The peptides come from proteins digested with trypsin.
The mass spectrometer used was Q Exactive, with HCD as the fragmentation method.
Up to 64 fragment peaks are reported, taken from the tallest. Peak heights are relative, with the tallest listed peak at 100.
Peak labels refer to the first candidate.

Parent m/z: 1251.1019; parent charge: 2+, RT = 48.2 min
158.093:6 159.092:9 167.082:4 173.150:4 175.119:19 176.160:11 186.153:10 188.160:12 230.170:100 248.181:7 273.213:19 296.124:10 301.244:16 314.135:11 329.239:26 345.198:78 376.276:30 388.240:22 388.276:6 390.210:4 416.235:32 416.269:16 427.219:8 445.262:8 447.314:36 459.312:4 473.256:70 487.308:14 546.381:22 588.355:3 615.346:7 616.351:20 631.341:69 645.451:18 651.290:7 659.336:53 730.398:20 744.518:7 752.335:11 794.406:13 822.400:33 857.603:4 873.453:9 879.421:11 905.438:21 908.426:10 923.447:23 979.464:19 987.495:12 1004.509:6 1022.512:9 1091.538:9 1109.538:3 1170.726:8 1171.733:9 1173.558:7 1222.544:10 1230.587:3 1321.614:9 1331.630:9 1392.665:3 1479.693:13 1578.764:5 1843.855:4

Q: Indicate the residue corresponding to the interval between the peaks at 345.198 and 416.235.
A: Here the gap is 71.037, a match for alanine (A) with its residue mass of 71.037.

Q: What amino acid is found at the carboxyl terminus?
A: Arginine, i.e. R.

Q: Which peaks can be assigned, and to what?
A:
  175.119 y1
  390.210 y3
  651.290 y5
  752.335 y6
  908.426 y8
  979.464 y9
  1222.544 y11
  1321.614 y12
  1392.665 y13
  1479.693 y14
  1578.764 y15
  345.198 b1
  416.235 b2
  473.256 b3
  659.336 b4
  822.400 b5
  923.447 b6
  1022.512 b7
  1109.538 b8
  158.093 y1-NH3
  905.438 b6-H2O
  1004.509 b7-H2O
  1091.538 b8-H2O
  388.240 a2
  445.262 a3
  631.341 a4
  794.406 a5
  159.092 W immonium
  230.170 whole tag

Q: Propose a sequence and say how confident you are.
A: (+229.16)-DAGWYTVSAVNEAGVTTC(+57.02)NTR, 99%

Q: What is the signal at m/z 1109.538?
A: That's b8 at m/z 1109.538, in other words the first 8 residues (DAGWYTVS), charge 1+.

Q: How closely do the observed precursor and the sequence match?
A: Theory gives m/z 1251.1000; the error is then +1.5 ppm.